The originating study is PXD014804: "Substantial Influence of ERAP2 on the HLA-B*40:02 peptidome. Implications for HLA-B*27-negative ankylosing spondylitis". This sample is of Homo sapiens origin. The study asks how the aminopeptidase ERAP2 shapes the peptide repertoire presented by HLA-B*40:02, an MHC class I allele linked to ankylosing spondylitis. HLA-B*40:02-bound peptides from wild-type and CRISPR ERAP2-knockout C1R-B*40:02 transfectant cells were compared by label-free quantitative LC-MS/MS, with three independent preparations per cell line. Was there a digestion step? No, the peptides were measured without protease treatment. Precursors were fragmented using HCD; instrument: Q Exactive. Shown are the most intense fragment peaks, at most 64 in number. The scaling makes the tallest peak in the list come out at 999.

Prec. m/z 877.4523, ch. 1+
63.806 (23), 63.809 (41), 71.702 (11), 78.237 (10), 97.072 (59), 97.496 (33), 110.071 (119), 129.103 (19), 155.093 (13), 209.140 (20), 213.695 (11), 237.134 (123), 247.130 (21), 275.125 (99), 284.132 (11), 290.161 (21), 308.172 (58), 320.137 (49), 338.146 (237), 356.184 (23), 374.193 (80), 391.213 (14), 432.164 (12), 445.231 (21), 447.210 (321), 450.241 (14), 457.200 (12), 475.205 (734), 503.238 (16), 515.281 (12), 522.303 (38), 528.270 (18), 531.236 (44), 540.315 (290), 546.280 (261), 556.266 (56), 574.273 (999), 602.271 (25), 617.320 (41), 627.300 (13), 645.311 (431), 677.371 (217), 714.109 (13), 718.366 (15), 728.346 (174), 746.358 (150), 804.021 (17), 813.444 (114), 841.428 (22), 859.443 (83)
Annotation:
y5 540.32
y6 677.37
b3 338.15
b4 475.21
b5 574.27
b6 645.31
b7 746.36
y5-18 522.30
b5-18 556.27
b6-18 627.30
b7-18 728.35
a4 447.21
a5 546.28
a6 617.32
a7 718.37
parent-18 859.44
internal-HV-28 209.14
internal-HV 237.13
internal-HH-28 247.13
internal-HH 275.13
internal-HVA 308.17
internal-HHV 374.19
internal-HHVA 445.23
internal-EHHV 503.24
immonium H 110.07
Best match: AEHHVATL (very strong)
Mods: none | Calculated monoisotopic mass: 876.4454 Da | Error: -0.4 ppm | Matched intensity: 88% | Backbone bonds with an ion: 6 of 7 | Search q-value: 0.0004 | Source protein: Cell division cycle protein 20 homolog (CDC20, Q12834) | Protein positions: 298-305 | Measured neutral mass: 876.445 Da | Order not fixed by the main ion series: A1-E2